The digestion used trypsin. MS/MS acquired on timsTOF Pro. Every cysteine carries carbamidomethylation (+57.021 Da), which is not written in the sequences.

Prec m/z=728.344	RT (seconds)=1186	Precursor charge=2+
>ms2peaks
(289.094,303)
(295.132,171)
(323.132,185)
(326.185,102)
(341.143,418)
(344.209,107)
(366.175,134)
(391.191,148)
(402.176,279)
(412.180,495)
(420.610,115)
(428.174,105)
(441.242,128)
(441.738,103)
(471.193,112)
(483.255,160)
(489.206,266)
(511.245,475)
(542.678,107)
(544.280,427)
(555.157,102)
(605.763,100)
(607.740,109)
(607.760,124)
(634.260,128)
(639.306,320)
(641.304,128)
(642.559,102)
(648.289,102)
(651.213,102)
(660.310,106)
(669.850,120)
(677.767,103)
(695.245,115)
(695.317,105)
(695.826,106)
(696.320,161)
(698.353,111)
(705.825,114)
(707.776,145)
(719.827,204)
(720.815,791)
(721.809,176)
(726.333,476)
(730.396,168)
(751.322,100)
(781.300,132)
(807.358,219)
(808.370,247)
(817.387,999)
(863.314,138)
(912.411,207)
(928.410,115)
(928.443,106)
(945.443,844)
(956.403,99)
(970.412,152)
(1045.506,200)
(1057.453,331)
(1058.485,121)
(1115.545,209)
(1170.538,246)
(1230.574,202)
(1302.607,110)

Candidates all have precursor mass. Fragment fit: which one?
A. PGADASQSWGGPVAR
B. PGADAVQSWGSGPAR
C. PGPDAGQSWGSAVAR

Option B: PGADAVQSWGSGPAR. Compare the matched b and y ions: 4 for A, 11 for B and 0 for C.

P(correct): 99%
Peak labels:
- b4-H2O, 323.132
- b4, 341.143
- int QSW, 402.176
- b5, 412.180
- a6, 483.255
- b6, 511.245
- y6, 544.280
- b7, 639.306
- p-NH3^2, 719.827
- b8, 726.333
- y8, 817.387
- b9, 912.411
- y9-NH3, 928.410
- y9, 945.443
- y11, 1115.545
- y12, 1230.574